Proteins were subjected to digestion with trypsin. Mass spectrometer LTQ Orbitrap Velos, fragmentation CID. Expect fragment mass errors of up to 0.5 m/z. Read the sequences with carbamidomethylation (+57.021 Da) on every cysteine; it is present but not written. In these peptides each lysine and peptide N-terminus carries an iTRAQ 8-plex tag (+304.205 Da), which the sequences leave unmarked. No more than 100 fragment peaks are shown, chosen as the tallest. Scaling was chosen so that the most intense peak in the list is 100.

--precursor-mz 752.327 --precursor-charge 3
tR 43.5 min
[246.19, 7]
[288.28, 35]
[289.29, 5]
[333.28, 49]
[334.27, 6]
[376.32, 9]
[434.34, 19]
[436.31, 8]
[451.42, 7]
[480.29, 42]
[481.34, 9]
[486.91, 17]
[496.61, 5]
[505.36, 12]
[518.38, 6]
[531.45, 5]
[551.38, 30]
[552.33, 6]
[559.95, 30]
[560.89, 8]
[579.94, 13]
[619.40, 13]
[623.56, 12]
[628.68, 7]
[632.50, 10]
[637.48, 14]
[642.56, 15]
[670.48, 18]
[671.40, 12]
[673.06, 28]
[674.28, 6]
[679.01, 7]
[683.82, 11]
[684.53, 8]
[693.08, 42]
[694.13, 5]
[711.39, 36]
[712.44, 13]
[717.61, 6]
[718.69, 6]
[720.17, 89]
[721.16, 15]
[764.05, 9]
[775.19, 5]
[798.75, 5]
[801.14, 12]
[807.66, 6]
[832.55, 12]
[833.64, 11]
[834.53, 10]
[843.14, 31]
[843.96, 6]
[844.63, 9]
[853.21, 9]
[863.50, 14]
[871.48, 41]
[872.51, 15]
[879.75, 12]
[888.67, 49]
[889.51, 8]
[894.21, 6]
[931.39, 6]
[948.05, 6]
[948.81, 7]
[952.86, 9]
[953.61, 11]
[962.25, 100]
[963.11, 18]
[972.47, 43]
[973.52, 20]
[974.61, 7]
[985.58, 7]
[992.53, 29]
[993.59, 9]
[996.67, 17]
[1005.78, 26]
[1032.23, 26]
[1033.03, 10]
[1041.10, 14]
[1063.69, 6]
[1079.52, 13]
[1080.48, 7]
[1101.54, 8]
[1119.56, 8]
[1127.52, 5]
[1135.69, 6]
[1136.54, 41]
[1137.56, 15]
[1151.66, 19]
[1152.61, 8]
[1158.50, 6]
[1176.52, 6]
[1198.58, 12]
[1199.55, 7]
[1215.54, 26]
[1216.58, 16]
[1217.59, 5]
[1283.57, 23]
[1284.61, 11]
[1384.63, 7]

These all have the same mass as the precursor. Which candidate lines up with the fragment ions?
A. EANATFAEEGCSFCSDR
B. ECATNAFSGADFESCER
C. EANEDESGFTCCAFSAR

C.

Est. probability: 99%
Ions assigned: y2 (246.19); y3 (333.28); b1 (434.34); y7²⁺ (436.31); y4 (480.29); y4 M+1 (481.34); y8²⁺ (486.91); b2 (505.36); y5 (551.38); y5 M+1 (552.33); b8-H2O²⁺ (559.95); y10-H2O²⁺ (579.94); b3 (619.40); y11²⁺ (632.50); b9²⁺ (642.56); b10-H2O²⁺ (683.82); b10²⁺ (693.08); y6 (711.39); y6 M+1 (712.44); b11-H2O²⁺ (764.05); b12²⁺ (853.21); b5 (863.50); y7 (871.48); y7 M+1 (872.51); b13²⁺ (888.67); b14²⁺ (962.25); y8 (972.47); y8 M+1 (973.52); b6 (992.53); b6 M+1 (993.59); b15-H2O²⁺ (996.67); b15²⁺ (1005.78); b16-H2O²⁺ (1032.23); b16²⁺ (1041.10); b7 (1079.52); b7 M+1 (1080.48); y9-H2O (1101.54); y9 (1119.56); b8 (1136.54); b8 M+1 (1137.56); y10-H2O (1158.50); y10 (1176.52); b9 (1283.57); b9 M+1 (1284.61); b10 (1384.63)